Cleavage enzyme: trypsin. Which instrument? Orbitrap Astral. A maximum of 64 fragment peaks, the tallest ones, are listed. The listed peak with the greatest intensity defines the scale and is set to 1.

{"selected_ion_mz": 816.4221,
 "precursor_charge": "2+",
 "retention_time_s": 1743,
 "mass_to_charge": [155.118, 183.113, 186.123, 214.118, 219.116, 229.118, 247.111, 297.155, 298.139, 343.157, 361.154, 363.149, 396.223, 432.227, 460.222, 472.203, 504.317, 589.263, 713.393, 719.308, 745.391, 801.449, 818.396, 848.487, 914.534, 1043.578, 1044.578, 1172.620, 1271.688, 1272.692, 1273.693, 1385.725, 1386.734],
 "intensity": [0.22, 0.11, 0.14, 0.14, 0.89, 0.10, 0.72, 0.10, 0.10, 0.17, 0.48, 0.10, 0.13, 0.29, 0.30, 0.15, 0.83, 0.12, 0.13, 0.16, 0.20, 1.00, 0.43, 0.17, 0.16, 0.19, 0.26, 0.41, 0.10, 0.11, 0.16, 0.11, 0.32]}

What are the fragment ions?
  801.449 y7
  219.116 a2
  504.317 y4
  247.111 b2
  361.154 b3
  1172.620 y10
  460.222 b4
  432.227 a4
  1043.578 y9
  1273.693 y11 iso2
  914.534 y8
  472.203 int(NVEE)
  186.123 int(VN-CO)
  214.118 int(VN)
  396.223 b4-CH4SO
  589.263 b5
  183.113 b2-CH4SO
  1272.692 y11 iso1
  1385.725 y12
  297.155 b3-CH4SO
  1271.688 y11
  298.139 int(PAE)
  229.118 int(VE)

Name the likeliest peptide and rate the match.
- M(+15.99)VNVEELPAEPFLK, probability 99%

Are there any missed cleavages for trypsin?
It has none.

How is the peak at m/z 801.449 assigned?
The peak at m/z 801.449 is y7: the last 7 residues (PAEPFLK), charge 1+.